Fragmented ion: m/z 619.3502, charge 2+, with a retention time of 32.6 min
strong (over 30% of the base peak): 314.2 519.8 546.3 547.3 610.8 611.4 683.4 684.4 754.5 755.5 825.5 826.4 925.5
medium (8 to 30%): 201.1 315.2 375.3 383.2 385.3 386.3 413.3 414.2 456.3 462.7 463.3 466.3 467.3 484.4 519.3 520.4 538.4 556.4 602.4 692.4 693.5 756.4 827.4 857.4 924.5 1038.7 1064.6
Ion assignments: 201.1 b_2 | 314.2 b_3 | 375.3 y_3 | 385.3 a_4 | 413.3 b_4 | 456.3 a_5 | 462.7 y_9++ | 466.3 b_5-H2O | 484.4 b_5 | 519.3 y_10++ | 546.3 y_5 | 683.4 y_6 | 692.4 b_7 | 754.5 y_7 | 825.5 y_8 | 924.5 y_9
Top candidate: TVLVAAHGNSIR (prob. 99%)
PTMs: none | Chemical formula: C53H92N18O16 | Calculated mass: 1236.6939 Da | Bond coverage: 7 of 11 | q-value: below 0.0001 | Observed mass: 1236.686 Da

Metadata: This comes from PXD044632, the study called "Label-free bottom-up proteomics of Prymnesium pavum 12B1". Biological source: Prymnesium parvum. Experimental condition: strain: 12B1; material: lyophilized cell pellet; extract: tryptic peptides (urea/SDS lysate). Proteins were subjected to digestion with trypsin. Precursors were fragmented using CID; instrument: Orbitrap Fusion. Fragments were measured at unit resolution, so match them within 0.5 m/z.